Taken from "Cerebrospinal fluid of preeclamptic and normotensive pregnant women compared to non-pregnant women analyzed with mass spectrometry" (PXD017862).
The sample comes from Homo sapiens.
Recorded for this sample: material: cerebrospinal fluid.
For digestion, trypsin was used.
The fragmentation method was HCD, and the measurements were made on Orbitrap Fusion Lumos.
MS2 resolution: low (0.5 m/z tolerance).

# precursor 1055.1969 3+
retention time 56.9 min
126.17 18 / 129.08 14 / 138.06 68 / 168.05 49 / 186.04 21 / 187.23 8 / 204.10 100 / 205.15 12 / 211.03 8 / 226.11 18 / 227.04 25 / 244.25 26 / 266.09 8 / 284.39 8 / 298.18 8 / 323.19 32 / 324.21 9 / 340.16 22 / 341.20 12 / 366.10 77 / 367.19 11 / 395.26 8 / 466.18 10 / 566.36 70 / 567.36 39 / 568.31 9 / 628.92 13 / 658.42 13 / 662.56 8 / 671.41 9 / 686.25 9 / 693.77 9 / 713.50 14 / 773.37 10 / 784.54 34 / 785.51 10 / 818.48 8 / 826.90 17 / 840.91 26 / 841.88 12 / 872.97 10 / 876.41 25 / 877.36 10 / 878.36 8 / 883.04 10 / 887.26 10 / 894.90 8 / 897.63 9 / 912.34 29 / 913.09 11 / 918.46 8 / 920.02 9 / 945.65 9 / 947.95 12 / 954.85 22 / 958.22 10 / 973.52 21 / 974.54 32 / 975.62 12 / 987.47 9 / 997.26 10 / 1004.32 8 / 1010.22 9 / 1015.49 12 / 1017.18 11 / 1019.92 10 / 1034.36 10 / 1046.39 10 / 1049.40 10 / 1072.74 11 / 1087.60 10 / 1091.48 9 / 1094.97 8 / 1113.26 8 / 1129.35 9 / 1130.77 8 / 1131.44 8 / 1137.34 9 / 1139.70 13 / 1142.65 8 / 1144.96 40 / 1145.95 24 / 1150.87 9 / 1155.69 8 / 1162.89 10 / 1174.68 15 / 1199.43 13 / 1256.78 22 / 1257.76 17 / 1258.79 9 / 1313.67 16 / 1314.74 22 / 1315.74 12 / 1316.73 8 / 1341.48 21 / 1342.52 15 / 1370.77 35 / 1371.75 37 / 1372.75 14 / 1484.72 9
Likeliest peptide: SCDKTHTCPPCPAPELLGGPSVFLFPPKPK, 0.98
Mods: none; Calculated mass: 3162.5705 Da; Precursor error: -0.5 ppm; Bonds covered: 12 of 29; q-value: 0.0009; Precursor neutral mass: 3162.569 Da; Residues whose order the peaks leave open: S1-T7, P9-A13, P14-E15, P20-S21, V22-L24, P26-K28, P29-K30
Fragment matches:
566.36,y5
1144.96,y22++
1370.77,y13
784.54,b15++
974.54,b28+++
912.34,y17++
244.25,y2
840.91,b16++
876.41,b8
1256.78,y11
1341.48,b13
973.52,y8 or b9
1257.76,y11 13C
1313.67,y12
1342.52,b13 13C
129.08,y1-H2O
713.50,y6
628.92,y11++
1072.74,y9
773.37,b7
1049.40,precursor-H2O+++
1046.39,b21++
877.36,b8 13C
671.41,b13++
897.63,b17++
1142.65,y10-NH3